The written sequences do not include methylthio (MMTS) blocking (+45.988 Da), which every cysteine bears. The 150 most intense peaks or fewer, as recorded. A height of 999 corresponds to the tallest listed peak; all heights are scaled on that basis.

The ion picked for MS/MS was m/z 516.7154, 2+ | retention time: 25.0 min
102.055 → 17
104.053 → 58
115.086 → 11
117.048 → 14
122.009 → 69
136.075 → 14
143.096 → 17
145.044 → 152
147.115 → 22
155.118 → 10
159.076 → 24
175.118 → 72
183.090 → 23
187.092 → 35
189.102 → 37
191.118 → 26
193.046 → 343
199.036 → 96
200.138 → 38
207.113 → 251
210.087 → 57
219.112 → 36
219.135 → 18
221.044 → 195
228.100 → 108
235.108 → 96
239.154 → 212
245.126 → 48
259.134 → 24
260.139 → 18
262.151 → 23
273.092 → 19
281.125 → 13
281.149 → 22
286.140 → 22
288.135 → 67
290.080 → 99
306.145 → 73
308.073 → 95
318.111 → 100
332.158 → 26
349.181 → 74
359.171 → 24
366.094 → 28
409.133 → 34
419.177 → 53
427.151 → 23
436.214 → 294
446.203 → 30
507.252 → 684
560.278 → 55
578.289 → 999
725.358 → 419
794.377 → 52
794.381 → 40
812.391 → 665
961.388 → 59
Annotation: [(159.076, "internal-TG"), (175.118, "y1+"), (191.118, "internal-FA-CO"), (193.046, "a2+"), (207.113, "internal-SF-CO"), (219.112, "internal-FA"), (221.044, "b2+"), (235.108, "internal-SF"), (245.126, "y2-NH3+"), (262.151, "y2+"), (288.135, "internal-SFA-H2O"), (306.145, "internal-SFA"), (308.073, "b3+"), (332.158, "y3-NH3+"), (349.181, "y3+"), (507.252, "y5+"), (560.278, "y6-H2O+"), (578.289, "y6+"), (725.358, "y7+"), (794.381, "y8-H2O+"), (812.391, "y8+"), (961.388, "y9+")]
Candidate: ACSFATGSSR - almost certain, 99%
Modifications: only the fixed ones | Molecular formula: C40H65N13O15S2 | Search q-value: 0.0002 | Protein: Zona pellucida sperm-binding protein 3 (A0A345CI02) | Residues: 285-294 | Stretches of unproven order: T6-G7

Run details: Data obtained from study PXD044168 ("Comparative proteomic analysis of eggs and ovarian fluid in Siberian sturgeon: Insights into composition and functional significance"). Material from Acipenser baerii was analysed. Digestion: trypsin. Instrument: Orbitrap Exploris 480.